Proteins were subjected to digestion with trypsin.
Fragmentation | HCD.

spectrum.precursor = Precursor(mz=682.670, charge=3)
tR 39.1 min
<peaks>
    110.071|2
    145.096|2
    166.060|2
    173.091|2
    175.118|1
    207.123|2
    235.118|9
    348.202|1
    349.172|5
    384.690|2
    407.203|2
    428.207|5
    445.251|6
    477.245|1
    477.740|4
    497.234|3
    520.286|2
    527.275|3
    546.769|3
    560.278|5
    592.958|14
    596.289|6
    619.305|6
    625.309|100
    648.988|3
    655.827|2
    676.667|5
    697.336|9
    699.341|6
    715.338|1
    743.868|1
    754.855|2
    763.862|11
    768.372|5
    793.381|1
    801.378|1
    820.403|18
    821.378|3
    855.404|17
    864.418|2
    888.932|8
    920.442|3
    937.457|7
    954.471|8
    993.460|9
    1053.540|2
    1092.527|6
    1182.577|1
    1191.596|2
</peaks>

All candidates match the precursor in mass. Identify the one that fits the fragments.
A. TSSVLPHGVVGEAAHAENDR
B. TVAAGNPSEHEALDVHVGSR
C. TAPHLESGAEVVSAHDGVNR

TAPHLESGAEVVSAHDGVNR (C). The number of matched b and y ions is 1 for A, 2 for B and 32 for C.

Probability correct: 99%
Interpreted peaks: y1 175.12 | y4 445.25 | y5 560.28 | y6 697.34 | y6^2 349.17 | y7 768.37 | y7^2 384.69 | y8 855.40 | y8^2 428.21 | y9 954.47 | y9^2 477.74 | y10 1053.54 | y10^2 527.28 | y11 1182.58 | y13^2 655.83 | y14^2 699.34 | y15^2 763.86 | y16^2 820.40 | y17^2 888.93 | y17^3 592.96 | y18^2 937.46 | y18^3 625.31 | y19^3 648.99 | b2 173.09 | b4 407.20 | b5 520.29 | b8 793.38 | b9 864.42 | b10 993.46 | b10^2 497.23 | b11 1092.53 | b11^2 546.77 | b12 1191.60 | b15^2 743.87 | b16^2 801.38 | y15-H2O^2 754.86 | a2 145.10 | parent-H2O^3 676.67 | int. PH-CO 207.12 | int. PH 235.12 | int. PHL 348.20 | int. PHLE 477.25 | immonium H 110.07